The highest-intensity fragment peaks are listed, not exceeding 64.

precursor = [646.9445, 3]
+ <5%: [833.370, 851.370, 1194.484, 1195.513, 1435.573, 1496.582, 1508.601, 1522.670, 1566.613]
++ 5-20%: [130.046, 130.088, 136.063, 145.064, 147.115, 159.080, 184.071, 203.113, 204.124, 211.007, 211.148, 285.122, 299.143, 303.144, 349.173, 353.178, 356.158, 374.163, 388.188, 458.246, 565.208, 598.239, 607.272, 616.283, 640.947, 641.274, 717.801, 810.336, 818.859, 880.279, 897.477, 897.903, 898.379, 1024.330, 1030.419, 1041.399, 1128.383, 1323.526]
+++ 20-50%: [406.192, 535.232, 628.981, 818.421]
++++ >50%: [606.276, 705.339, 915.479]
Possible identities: {"GSGTANQC[Glutathione]PIVAEGSDK": "85%", "none of these": "15%"}
Modified residues: glutathionylation on C8; Molecular formula: C75H123N23O33S2; Mass error: +1.1 ppm; Share of listed intensity explained: 69%; Cleavages seen: 11 of 16; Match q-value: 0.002; Residues the ladder does not order: G1-S2, G3-T4, N6-C8, S15-D16
Fragment matches:
| m/z | ion |
|---|---|
| 147.12 | y1 +K |
| 349.17 | y3 +SD |
| 406.19 | y4 +G |
| 535.23 | y5 +E |
| 606.28 | y6 +A |
| 705.34 | y7 +V |
| 353.18 | y7++ |
| 818.42 | y8 +I |
| 915.48 | y9 +P |
| 458.25 | y9++ |
| 818.86 | y13++ |
| 897.90 | y15++ +GT |
| 145.06 | b2 +GS |
| 374.16 | b5 +GTA |
| 1024.33 | b8 +NQC[Glutathione] |
| 130.09 | y1-NH3 |
| 388.19 | y4-H2O |
| 897.48 | y9-H2O |
| 717.80 | y11-NH3++ |
| 810.34 | y13-NH3++ |
| 184.07 | b3-H2O |
| 285.12 | b4-H2O |
| 356.16 | b5-H2O |
| 640.95 | precursor-H2O+++ |
| 641.27 | precursor-NH3+++ |

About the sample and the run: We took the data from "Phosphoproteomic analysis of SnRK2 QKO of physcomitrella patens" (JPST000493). Digestion was done with trypsin. For these measurements the instrument was TripleTOF 5600.